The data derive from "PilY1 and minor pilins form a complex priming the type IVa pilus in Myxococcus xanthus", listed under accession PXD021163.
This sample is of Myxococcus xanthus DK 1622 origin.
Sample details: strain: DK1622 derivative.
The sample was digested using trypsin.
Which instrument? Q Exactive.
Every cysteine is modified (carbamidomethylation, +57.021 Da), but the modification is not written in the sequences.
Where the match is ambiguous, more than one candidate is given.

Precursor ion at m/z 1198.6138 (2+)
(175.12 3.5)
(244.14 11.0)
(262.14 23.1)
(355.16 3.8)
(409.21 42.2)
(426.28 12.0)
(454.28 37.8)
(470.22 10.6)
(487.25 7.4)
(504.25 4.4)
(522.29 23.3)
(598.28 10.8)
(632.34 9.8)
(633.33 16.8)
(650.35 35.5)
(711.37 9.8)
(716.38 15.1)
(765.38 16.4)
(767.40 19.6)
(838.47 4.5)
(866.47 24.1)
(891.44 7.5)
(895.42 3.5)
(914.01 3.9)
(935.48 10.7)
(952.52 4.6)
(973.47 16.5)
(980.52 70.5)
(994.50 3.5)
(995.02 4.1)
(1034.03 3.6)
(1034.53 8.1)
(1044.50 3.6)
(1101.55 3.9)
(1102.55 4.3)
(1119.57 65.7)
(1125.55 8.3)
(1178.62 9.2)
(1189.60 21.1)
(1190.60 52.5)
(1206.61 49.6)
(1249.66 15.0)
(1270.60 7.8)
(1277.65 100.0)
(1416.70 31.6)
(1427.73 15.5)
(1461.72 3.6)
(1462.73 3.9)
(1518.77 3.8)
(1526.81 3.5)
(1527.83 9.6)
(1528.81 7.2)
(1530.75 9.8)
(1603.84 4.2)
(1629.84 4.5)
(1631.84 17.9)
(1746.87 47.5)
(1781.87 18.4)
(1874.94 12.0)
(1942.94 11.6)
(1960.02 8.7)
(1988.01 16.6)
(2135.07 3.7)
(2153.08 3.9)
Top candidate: RSPLPSEVNPEAPSGLDQLFDK
P(correct): 0.99
Backbone bonds with an ion: 15 of 21; Neutral mass: 2395.213 Da
Peak labels: b2 244.14; y2 262.14; y3 409.21; a4 426.28; b4 454.28; internal-PSGLD 470.22; internal-DQLF 504.25; y4 522.29; internal-PSGLDQ 598.28; y5-H2O 632.34; y5-NH3 633.33; y5 650.35; y6 765.38; b7 767.40; a8 838.47; b8 866.47; y8 935.48; a9 952.52; b9 980.52; b19^2+ 994.50; y10-H2O 1101.55; y10-NH3 1102.55; y10 1119.57; b21^2+ 1125.55; a11 1178.62; precursor-H2O^2+ 1189.60; y11 1190.60; b11 1206.61; b12 1277.65; y13 1416.70; b14 1461.72; b14 iso1 1462.73; b15 1518.77; y14 1530.75; a16 1603.84; b16 1631.84; b17 1746.87; b18 1874.94; y18 1942.94; a19 1960.02; b19 1988.01; b20 2135.07; y20 2153.08